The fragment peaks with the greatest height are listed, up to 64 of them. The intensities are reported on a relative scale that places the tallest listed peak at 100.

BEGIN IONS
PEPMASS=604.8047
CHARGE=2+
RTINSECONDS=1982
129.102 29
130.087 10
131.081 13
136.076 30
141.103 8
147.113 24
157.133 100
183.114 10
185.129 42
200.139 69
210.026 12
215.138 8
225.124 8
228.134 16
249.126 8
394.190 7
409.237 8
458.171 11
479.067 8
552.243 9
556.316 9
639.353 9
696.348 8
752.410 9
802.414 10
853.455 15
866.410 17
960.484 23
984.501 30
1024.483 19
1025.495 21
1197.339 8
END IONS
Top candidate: ALSAYM(ox)FYVK (0.99)
Mods: oxidation on M6; Chemical formula: C58H85N11O15S; Precursor mass error: +0.1 ppm; Matched intensity: 53%; Bonds covered: 4 of 9; Order not shown by the fragments: A1-L2, S3-A4, Y5-M6, F7-V9
Labelled peaks: 157.133 (a2), 185.129 (b2), 136.076 (imm(Y)), 129.102 (y1-H2O), 147.113 (y1), 960.484 (y8-CH4SO), 1024.483 (y8), 866.410 (y6), 802.414 (y6-CH4SO), 130.087 (y1-NH3), 556.316 (y4), 639.353 (y5-CH4SO)

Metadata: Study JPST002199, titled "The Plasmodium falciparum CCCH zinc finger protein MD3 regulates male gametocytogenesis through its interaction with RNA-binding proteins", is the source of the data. The sample: organism: Plasmodium falciparum. Protease for the digest: trypsin. Tandem mass spectra were obtained by HCD.